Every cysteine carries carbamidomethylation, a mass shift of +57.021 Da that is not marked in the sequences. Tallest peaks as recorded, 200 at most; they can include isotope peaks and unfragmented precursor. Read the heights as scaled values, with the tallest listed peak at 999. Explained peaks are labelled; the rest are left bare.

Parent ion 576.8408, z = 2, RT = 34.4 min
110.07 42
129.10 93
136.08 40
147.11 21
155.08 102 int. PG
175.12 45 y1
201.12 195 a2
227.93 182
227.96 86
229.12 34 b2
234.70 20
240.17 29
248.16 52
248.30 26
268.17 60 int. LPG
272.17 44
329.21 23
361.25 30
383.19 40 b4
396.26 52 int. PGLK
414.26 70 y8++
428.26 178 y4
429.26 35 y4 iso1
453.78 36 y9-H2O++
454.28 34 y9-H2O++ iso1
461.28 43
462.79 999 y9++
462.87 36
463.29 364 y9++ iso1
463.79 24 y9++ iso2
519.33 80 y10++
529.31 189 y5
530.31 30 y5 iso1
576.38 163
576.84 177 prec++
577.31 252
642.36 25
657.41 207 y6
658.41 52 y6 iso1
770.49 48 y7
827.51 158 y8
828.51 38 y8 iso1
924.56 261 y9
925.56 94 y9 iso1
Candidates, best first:
- DLPGLKTPVGR | 0.99
Mods: none | Molecular formula: C51H89N15O15 | Calculated mass: 1151.6663 Da | Intensity explained: 75% | Backbone bonds with an ion: 8 of 10 | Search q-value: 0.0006 | Stretches of unproven order: P8-G10

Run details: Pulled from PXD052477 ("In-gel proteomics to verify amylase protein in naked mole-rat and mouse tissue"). Species listed for the study: Mus musculus and Heterocephalus glaber. Sample conditions: extract: in-gel tryptic digest. Digest: trypsin. Recorded with HCD fragmentation (instrument: Orbitrap Exploris 480).